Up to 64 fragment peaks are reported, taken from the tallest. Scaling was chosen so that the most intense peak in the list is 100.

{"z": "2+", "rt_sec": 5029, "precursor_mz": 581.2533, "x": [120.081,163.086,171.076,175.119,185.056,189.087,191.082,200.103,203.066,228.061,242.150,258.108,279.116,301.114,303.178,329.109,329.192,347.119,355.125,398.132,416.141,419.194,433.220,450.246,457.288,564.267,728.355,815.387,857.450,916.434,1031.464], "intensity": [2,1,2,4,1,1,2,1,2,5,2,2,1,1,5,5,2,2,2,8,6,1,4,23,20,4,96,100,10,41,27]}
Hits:
- [Carbamyl]-SDTSFMFQR (confidence 90%)
Molecular formula: C49H72N14O17S
Calculated monoisotopic mass: 1160.4921 Da
Precursor mass error: -0.0 ppm
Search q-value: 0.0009
Protein match: Annexin A4 (ANXA4, P09525)
Neutral mass: 1160.492 Da
Peak assignments: 175.119 -> y1, 303.178 -> y2, 450.246 -> y3, 728.355 -> y5, 815.387 -> y6, 916.434 -> y7, 1031.464 -> y8, 347.119 -> b3, 433.220 -> y3-17, 228.061 -> b2-18, 329.109 -> b3-18, 416.141 -> b4-18, 171.076 -> int(TS-18), 189.087 -> int(TS), 279.116 -> int(FM), 120.081 -> immonium F

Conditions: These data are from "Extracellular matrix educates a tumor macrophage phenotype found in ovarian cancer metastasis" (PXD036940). Sample origin: Homo sapiens. Proteins were proteolysed with trypsin. Which instrument? Q Exactive.